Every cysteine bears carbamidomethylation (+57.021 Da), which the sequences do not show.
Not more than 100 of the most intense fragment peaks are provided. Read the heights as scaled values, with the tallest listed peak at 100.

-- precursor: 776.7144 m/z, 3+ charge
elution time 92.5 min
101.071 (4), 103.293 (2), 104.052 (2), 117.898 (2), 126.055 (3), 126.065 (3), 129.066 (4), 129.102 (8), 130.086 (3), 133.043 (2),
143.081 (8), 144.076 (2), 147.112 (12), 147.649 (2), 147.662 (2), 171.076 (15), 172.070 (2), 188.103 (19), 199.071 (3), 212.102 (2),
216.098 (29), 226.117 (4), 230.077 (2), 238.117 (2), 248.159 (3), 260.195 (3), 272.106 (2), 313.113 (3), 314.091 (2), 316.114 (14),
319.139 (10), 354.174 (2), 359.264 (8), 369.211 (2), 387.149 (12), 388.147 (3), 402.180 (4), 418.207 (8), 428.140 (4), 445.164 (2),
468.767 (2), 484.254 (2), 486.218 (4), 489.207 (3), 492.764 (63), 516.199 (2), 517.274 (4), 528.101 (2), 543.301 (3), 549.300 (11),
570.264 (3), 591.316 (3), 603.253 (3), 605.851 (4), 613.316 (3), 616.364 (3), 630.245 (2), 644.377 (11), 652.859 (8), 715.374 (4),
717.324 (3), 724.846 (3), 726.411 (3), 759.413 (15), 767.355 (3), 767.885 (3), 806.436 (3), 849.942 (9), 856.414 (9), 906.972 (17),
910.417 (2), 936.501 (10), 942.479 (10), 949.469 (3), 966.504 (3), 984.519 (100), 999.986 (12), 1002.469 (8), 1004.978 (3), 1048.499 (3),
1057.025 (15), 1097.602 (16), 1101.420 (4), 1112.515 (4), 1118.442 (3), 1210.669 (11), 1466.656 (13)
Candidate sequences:
- NTNDANSCQIIIPQN[Deamidated]QVNRK	85%
- NTNDANSCQIIIPQ[Deamidated]NQVNRK	5%
Mods: deamidation on N15; Formula: C94H158N32O35S; Calculated mass: 2327.1288 Da; Backbone bonds with an ion: 13 of 19; Residues the ladder does not order: N1-T2, Q9-I10, P13-Q14, Q16-R19
Interpreted peaks for the leading candidate: 147.112 (y1); 644.377 (y5); 759.413 (y6); 984.519 (y8); 492.764 (y8++); 1097.602 (y9); 549.300 (y9++); 1210.669 (y10); 605.851 (y10++); 726.411 (y12++); 806.436 (y13++); 849.942 (y14++); 906.972 (y15++); 942.479 (y16++); 999.986 (y17++); 1057.025 (y18++); 216.098 (b2); 445.164 (b4); 516.199 (b5); 630.245 (b6); 1118.442 (b10); 129.102 (y1-H2O); 130.086 (y1-NH3); 484.254 (y8-NH3++); 1048.499 (y18-NH3++); 199.071 (b2-NH3); 313.113 (b3-NH3); 428.140 (b4-NH3); 1101.420 (b10-NH3); 188.103 (a2); 226.117 (internal PQ); 230.077 (internal ND); 388.147 (internal DANS); 402.180 (internal CQI); 489.207 (internal SCQI); 101.071 (Q immonium); 133.043 (C(cam) immonium)

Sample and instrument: Sample organism: Homo sapiens. Recorded for this sample: material: colorectal tissue, microdissected cells (FFPE); clinical group: normal mucosa. Protease for the digest: trypsin. Fragmented using HCD.